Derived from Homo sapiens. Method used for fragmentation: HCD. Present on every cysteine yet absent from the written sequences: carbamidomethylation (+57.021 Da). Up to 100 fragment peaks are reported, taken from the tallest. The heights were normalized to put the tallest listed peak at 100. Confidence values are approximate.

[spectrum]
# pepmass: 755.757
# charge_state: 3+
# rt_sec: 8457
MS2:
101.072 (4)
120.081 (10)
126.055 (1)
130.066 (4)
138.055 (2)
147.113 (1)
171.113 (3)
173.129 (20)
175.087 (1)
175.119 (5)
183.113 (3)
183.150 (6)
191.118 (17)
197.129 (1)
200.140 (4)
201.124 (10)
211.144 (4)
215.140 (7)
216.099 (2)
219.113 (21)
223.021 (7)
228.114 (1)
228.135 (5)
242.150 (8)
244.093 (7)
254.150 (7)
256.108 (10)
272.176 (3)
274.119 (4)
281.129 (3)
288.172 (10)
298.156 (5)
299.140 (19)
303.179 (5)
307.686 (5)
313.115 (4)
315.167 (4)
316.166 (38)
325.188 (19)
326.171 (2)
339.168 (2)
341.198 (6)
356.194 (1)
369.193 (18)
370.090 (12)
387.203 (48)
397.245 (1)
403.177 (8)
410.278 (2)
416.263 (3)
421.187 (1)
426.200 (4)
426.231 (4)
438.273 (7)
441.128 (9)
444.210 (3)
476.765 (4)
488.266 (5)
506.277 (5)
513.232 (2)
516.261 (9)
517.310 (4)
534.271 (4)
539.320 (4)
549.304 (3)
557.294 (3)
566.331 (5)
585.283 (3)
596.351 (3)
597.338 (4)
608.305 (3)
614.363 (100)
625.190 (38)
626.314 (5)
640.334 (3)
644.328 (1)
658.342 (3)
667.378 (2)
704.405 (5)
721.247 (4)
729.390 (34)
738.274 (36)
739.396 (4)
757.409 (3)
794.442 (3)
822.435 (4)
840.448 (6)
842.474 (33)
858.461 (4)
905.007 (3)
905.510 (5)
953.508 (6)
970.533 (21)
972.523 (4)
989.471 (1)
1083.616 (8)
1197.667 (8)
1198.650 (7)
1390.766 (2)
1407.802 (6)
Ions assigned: y1 at 175.12, y2 at 303.18, y3 at 416.26, y4 at 517.31, y5 at 614.36, y5++ at 307.69, y6 at 729.39, y7 at 842.47, y8 at 970.53, y9 at 1083.62, y10 at 1197.67, y12 at 1407.80, y12++ at 704.41, b2 at 201.12, b3 at 315.17, b4 at 444.21, b6 at 644.33, b7 at 757.41, b8 at 858.46, y5-H2O at 596.35, y5-NH3 at 597.34, y6-H2O++ at 356.19, y8-NH3 at 953.51, y8-H2O++ at 476.77, y12-NH3 at 1390.77, b2-H2O at 183.11, b4-H2O at 426.20, b5-H2O at 513.23, b6-H2O at 626.31, b7-H2O at 739.40, b8-H2O at 840.45, a2 at 173.13, PLN internal at 325.19, IDP internal at 326.17, PLNL internal at 438.27, PLNLQ internal at 566.33, immonium Q at 101.07
Best hit: TVNQ[+0.9840]SLLTPLNLQIDPTIQR (90%); TVN[+0.9840]QSLLTPLNLQIDPTIQR (10%)
Modifications: deamidation on Q4
Elemental formula: C99H169N27O33
Cleavages seen: 16 of 19
Precursor neutral mass: 2264.249 Da
Order taken from the database: T1-V2, S5-L6, P9-L10